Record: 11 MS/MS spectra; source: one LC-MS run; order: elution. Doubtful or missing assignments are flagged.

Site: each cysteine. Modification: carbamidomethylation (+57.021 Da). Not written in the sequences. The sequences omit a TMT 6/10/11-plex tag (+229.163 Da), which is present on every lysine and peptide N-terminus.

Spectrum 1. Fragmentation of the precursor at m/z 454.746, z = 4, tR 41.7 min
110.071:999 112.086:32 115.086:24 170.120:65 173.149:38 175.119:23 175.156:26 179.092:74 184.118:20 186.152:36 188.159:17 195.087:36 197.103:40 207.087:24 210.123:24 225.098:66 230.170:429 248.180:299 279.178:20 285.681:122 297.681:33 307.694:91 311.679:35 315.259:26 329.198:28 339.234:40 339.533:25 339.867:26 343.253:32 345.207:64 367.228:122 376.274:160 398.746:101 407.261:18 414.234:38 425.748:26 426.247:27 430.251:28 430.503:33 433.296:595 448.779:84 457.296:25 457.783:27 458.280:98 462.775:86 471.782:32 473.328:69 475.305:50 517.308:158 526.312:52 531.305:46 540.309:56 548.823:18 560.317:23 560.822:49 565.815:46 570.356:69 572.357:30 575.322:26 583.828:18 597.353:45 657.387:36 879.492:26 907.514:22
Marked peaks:
110.07	imm H
433.30	y2
230.17	cleaved tag
376.27	y1
285.68	y3++
398.75	b5-H2O++
458.28	b2
307.69	b3++
462.78	b6-H2O++
570.36	y3
540.31	b7++
531.31	b7-H2O++
597.35	b3-NH3
195.09	internal HG
430.50	p-H3PO4++++ iso1
112.09	imm R-NH3
471.78	b6++
343.25	b1
430.25	p-H3PO4++++
315.26	a1
Candidates, best first:
1. LN[+0.9840]RISQHS[+79.9663]HGK 0.40

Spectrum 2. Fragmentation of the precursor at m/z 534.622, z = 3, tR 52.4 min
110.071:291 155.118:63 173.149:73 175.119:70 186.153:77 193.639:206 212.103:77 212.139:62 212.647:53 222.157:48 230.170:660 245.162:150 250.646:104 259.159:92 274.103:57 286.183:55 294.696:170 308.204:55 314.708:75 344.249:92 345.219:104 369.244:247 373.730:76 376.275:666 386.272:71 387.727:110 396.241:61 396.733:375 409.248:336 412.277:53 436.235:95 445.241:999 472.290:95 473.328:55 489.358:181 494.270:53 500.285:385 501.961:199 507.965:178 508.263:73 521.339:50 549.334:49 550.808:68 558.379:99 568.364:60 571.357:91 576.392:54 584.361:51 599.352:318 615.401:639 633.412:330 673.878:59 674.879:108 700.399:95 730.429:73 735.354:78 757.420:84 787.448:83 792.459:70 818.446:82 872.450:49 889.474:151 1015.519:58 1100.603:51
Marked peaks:
445.24	b6++
376.28	y1
230.17	cleaved tag
615.40	y4-H3PO4
500.29	b2-NH3
599.35	b3-NH3
193.64	b1++
501.96	p-H3PO4+++
489.36	y2
889.47	b6
387.73	b5++
250.65	b2-NH3++
558.38	y3-H3PO4
700.40	b4-NH3
436.24	b6-H2O++
259.16	b2++
757.42	b5-NH3
787.45	y6-H3PO4
508.26	b8-H3PO4++
730.43	y5-H3PO4
386.27	b1
1015.52	b8-H3PO4
274.10	internal TGN[+0.9840]
308.20	y4-H3PO4++
872.45	b6-NH3
Candidates, best first:
1. RMVTGN[+0.9840]GS[+79.9663]LK 0.90
Bonds covered: 6 of 9 | Source protein: DNA mismatch repair protein Msh6 (MSH6, P52701) | Location: 302-311

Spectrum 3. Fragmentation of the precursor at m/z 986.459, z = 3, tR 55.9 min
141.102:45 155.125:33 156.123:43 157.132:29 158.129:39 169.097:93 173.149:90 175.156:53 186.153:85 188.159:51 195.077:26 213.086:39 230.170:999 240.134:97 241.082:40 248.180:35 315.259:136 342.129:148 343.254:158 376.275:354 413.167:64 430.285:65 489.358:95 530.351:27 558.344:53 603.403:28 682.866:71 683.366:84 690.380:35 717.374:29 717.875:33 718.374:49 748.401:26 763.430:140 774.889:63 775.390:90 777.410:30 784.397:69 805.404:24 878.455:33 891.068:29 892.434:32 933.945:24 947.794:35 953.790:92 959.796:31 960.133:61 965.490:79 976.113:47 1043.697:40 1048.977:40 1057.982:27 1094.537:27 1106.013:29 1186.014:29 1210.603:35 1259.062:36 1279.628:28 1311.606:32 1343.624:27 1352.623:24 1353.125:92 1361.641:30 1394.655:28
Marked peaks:
230.17	cleaved tag
376.28	y1
343.25	b1
763.43	y4
315.26	a1
489.36	y2
775.39	b10-H3PO4++ iso1
683.37	b8++ iso1
965.49	y6
682.87	b8++
430.29	b2
774.89	b10-H3PO4++
558.34	b3
718.37	b4
690.38	a4
878.46	y5
717.88	b9-H3PO4++ iso1
892.43	b6
777.41	a5
717.37	b9-H3PO4++
603.40	y3
530.35	a3
1094.54	y7
805.40	b5
Candidates, best first:
1. LSQCSSKDS[+79.9663]DSEESDCNIK as its M+1 isotope 0.98
Bonds covered: 14 of 18 | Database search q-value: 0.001 | Source protein: Exonuclease 1 (EXO1, Q9UQ84) | Location: 692-710

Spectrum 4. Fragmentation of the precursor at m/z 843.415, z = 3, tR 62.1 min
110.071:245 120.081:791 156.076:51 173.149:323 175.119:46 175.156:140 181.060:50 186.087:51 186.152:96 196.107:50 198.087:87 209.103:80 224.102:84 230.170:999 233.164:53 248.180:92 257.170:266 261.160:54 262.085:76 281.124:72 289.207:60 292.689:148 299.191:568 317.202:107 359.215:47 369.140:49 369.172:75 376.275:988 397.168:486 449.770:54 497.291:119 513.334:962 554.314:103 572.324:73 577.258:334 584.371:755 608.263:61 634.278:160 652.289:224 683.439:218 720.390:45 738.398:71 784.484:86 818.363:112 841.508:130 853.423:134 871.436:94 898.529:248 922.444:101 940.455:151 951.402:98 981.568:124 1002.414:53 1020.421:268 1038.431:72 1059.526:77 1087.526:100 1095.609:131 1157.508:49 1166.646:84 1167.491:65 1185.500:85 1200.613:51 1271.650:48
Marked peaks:
230.17	cleaved tag
376.28	y1
513.33	y2
120.08	imm F
584.37	y3
1020.42	b8-H2O
257.17	y2++
898.53	y7
110.07	imm H
683.44	y4
940.46	b8-H3PO4
292.69	y3++
853.42	b7-H2O
1095.61	y9-CH4SO
841.51	y6
981.57	y8-CH4SO
497.29	b3-H2O
317.20	b1
554.31	b4-H2O
1087.53	b9-H3PO4
871.44	b7
784.48	y5
1185.50	b9
1166.65	y10-CH4SO
209.10	internal AH
262.09	internal NM[+15.9949]
572.32	b4
1038.43	b8
738.40	b6-H2O
1167.49	b9-H2O
289.21	a1
261.16	internal FL
449.77	y7++
233.16	internal FL-CO
1200.61	b10-H3PO4
186.09	internal AN
1157.51	a9
1271.65	b11-H3PO4
Candidates, best first:
1. SPTGPSN[+0.9840]S[+79.9663]FLANM[+15.9949]GGTVAHK 0.90
Bonds covered: 12 of 19 | Source protein: Splicing factor 45 (RBM17, Q96I25) | Location: 222-241

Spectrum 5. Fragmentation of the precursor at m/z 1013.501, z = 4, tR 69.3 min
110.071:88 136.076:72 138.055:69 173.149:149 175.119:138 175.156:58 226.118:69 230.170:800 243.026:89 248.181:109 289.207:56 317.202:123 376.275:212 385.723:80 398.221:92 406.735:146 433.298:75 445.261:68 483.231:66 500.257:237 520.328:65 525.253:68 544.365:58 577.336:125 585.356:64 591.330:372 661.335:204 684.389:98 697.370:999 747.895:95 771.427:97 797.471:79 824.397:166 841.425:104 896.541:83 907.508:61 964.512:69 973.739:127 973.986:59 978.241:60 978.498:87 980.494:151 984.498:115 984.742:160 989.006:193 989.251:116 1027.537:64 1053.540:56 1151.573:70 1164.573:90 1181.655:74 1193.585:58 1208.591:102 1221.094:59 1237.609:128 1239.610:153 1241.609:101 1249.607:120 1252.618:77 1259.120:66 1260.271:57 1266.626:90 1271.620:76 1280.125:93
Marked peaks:
697.37	b8++
230.17	cleaved tag
591.33	b6++
500.26	y4-H3PO4
661.34	b4
824.40	b5
406.74	y6-H3PO4++
175.12	y1
317.20	b1
747.90	b9++
1280.13	y22-H3PO4++
1181.66	b6
136.08	imm Y
1151.57	b26+++
226.12	internal PQ
445.26	b2
289.21	a1
1053.54	b15++
Candidates, best first:
1. SQSEYKPDTPQSGLEYSGIQELEDRRS[+79.9663]QQR as its M+1 isotope 0.80

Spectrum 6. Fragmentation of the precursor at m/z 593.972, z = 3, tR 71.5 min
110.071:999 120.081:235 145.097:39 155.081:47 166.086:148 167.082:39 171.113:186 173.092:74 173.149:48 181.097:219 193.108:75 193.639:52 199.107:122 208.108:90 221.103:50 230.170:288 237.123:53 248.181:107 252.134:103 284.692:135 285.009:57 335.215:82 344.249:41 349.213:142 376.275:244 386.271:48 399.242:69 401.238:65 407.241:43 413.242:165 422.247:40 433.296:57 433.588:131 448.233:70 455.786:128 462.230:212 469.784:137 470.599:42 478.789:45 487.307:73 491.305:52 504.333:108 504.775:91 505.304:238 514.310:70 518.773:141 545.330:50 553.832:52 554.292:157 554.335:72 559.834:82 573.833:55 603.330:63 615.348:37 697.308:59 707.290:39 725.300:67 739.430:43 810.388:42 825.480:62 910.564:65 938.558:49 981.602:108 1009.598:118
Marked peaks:
110.07	imm H
230.17	cleaved tag
505.30	b7-H3PO4++
120.08	imm F
181.10	internal TP-H2O
462.23	b5++
171.11	internal TP-CO
413.24	b5-H3PO4++
554.29	b7++
166.09	y1
349.21	b4-H3PO4++
518.77	b6++
469.78	b6-H3PO4++
284.69	b3-H3PO4++
199.11	internal TP
1009.60	b7-H3PO4
173.09	internal TA
825.48	b5-H3PO4
573.83	b8-H3PO4++
237.12	y2
193.64	b1++
938.56	b6-H3PO4
386.27	b1
155.08	internal TA-H2O
145.10	internal TA-CO
Candidates, best first:
1. RLS[+79.9663]EQLAHTPTAF 0.99
Bonds covered: 6 of 12 | Source protein: Phosphatidylinositol 4-kinase beta (PI4KB, Q9UBF8) | Location: 509-521

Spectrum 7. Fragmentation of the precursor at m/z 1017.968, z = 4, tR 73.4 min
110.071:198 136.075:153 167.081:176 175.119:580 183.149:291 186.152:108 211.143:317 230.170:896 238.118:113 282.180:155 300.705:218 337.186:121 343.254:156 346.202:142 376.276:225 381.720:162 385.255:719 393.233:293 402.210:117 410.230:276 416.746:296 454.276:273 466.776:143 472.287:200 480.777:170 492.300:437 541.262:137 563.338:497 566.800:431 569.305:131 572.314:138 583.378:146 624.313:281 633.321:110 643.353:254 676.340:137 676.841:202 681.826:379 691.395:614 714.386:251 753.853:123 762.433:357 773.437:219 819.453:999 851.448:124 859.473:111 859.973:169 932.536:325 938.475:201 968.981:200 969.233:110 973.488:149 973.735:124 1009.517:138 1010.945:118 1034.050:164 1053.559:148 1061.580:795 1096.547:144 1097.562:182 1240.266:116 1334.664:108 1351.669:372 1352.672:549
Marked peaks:
230.17	cleaved tag
385.26	y3
175.12	y1
566.80	b8-H3PO4++
681.83	b10-H3PO4++
416.75	b5-H3PO4++
624.31	b9-H3PO4++
454.28	y4-H3PO4
300.71	b3++
480.78	b6-H3PO4++
859.97	y14-H3PO4++ iso1
343.25	b1
136.08	imm Y
583.38	b3-NH3
569.31	y5-H3PO4
753.85	b12-H3PO4++
859.47	y14-H3PO4++
Candidates, best first:
1. LTRYS[+79.9663]QGDDDGSSSSGGSSVAGSQSTLFKDS[+79.9663]PLR as its M+1 isotope 0.70
2. LTRYS[+79.9663]QGDDDGSSSSGGSSVAGSQS[+79.9663]TLFKDSPLR as its M+1 isotope 0.05
3. LTRYS[+79.9663]QGDDDGSSSSGGSSVAGS[+79.9663]QSTLFKDSPLR as its M+1 isotope 0.05

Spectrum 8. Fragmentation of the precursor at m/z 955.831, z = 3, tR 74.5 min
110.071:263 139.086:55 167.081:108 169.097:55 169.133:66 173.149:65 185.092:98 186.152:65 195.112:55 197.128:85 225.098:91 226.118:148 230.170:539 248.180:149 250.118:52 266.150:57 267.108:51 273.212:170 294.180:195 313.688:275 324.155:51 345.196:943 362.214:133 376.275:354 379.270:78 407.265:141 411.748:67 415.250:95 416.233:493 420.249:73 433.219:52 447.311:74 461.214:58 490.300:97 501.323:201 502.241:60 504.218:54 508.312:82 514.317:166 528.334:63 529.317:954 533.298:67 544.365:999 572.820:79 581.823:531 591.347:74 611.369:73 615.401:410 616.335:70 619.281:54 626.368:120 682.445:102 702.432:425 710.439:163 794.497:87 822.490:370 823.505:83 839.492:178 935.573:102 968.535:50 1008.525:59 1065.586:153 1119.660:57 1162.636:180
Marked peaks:
544.37	y3
230.17	cleaved tag
615.40	y4
376.28	y1
110.07	imm H
1065.59	y16-NH3++
447.31	y2
Candidates, best first:
1. QHGS[+79.9663]NTFTVKAQPSDNAPAK 0.20
2. TLDLLVT[+79.9663]PHKST[+79.9663]DLT[+79.9663]VGK 0.05

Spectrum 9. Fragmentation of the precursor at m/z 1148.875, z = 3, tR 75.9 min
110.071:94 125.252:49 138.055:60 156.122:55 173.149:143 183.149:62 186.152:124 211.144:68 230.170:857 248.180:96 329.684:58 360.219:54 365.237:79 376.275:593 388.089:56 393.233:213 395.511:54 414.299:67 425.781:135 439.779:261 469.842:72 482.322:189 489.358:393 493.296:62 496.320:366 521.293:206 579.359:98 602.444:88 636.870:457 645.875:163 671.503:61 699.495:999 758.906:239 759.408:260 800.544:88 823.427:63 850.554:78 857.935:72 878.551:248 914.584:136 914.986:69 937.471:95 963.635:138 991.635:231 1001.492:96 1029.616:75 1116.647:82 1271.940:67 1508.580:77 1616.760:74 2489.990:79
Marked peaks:
699.50	y4
230.17	cleaved tag
376.28	y1
636.87	b7-H3PO4++
489.36	y2
496.32	b4++
439.78	b3++
759.41	b9-H3PO4++ iso1
878.55	b3
758.91	b9-H3PO4++
991.64	b4
393.23	b1
521.29	b2
963.64	a4
914.58	y6
579.36	b6-H3PO4++
800.54	y5
602.44	y3
1116.65	y8
365.24	a1
850.55	a3
1029.62	y7
211.14	internal LP
823.43	b10-H3PO4++
183.15	internal LP-CO
493.30	a2
Candidates, best first:
1. YQKLPS[+79.9663]DEDES[+79.9663]GTEESDNTPLLK as its M+2 isotope 0.50
2. YQKLPS[+79.9663]DEDESGT[+79.9663]EESDNTPLLK as its M+2 isotope 0.45
Source protein: Kinase D-interacting substrate of 220 kDa (KIDINS220, Q9ULH0) | Location: 1516-1538

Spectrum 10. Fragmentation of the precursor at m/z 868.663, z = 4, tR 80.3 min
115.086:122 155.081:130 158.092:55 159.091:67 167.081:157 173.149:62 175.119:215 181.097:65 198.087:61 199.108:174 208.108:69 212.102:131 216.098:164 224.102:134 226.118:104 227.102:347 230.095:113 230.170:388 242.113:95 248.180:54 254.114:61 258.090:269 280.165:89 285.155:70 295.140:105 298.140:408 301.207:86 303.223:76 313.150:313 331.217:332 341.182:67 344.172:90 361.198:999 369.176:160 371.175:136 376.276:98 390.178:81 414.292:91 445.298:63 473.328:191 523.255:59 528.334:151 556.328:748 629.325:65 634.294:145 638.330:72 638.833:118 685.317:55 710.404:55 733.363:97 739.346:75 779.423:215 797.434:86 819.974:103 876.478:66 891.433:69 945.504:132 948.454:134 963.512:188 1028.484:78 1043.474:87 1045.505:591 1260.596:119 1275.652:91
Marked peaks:
361.20	y2
556.33	b3
1045.51	y10
298.14	internal PEA
230.17	cleaved tag
227.10	internal PE
331.22	b1
313.15	internal PNT
258.09	internal PC
779.42	b6-H2O
175.12	y1
963.51	b8-H3PO4
199.11	internal TP
216.10	internal NT
369.18	internal PEAA
528.33	a3
634.29	y5
371.18	internal PCL
224.10	internal PGS-H2O
948.45	y9
212.10	internal PN
155.08	internal PG
1260.60	y12
230.10	internal PC-CO
295.14	internal PNT-H2O
226.12	internal PQ
733.36	y6
242.11	internal PGS
1275.65	b11-H3PO4
344.17	y2-NH3
1043.47	b8-H2O
797.43	b6
1028.48	y10-NH3
303.22	a1
891.43	y8
159.09	imm W
876.48	b7-H2O
181.10	internal TP-H2O
198.09	internal NT-H2O
523.26	y10++
158.09	y1-NH3
710.40	b5
Candidates, best first:
1. TPQPGSPS[+79.9663]PNTPCLPEAAVSQPGSAVASDWR as its M+1 isotope 0.55
2. TPQPGS[+79.9663]PSPNTPCLPEAAVSQPGSAVASDWR as its M+1 isotope 0.30
Source protein: Telomere length regulation protein TEL2 homolog (TELO2, Q9Y4R8) | Location: 632-662

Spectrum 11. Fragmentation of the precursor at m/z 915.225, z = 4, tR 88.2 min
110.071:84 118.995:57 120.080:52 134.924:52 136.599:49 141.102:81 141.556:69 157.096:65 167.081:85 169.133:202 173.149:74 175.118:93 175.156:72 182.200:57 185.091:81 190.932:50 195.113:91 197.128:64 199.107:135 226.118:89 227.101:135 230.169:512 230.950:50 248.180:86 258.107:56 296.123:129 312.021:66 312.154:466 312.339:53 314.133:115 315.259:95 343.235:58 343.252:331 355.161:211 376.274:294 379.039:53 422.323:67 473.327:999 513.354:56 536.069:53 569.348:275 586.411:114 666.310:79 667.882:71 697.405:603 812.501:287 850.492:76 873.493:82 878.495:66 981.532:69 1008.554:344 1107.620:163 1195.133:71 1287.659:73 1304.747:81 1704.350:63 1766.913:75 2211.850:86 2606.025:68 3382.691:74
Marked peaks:
473.33	y2
697.41	b4
230.17	cleaved tag
312.15	internal PVD
1008.55	b7
343.25	b1
376.27	y1
812.50	y5
569.35	b3
355.16	internal PEQ
169.13	internal PV-CO
1107.62	b8
199.11	internal PE-CO
227.10	internal PE
586.41	y3
315.26	a1
226.12	internal QP
666.31	internal PEQPVD
197.13	internal PV
258.11	internal EQ
Candidates, best first:
1. LPEQPVDVPS[+79.9663]EIADSSM[+15.9949]TRPQELPELPK as its M+1 isotope 0.25
2. LPEQPVDVPSEIADS[+79.9663]SM[+15.9949]TRPQELPELPK as its M+1 isotope 0.25
3. LPEQPVDVPSEIADSS[+79.9663]M[+15.9949]TRPQELPELPK as its M+1 isotope 0.20
4. LPEQPVDVPSEIADSSM[+15.9949]T[+79.9663]RPQELPELPK as its M+1 isotope 0.15
Source protein: Protein SON (SON, P18583) | Location: 339-366

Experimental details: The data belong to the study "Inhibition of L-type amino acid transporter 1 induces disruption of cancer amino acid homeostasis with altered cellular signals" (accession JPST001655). The origin of the sample is Homo sapiens. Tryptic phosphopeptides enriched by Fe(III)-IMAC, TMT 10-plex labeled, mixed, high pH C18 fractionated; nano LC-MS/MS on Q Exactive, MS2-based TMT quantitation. The sample: material: biliary tract cancer cells; strain: KKU-100; time: 15 min; extract: Fe(III)-IMAC phosphopeptide enrichment. The digesting enzyme was trypsin. Spectrometer: Q Exactive.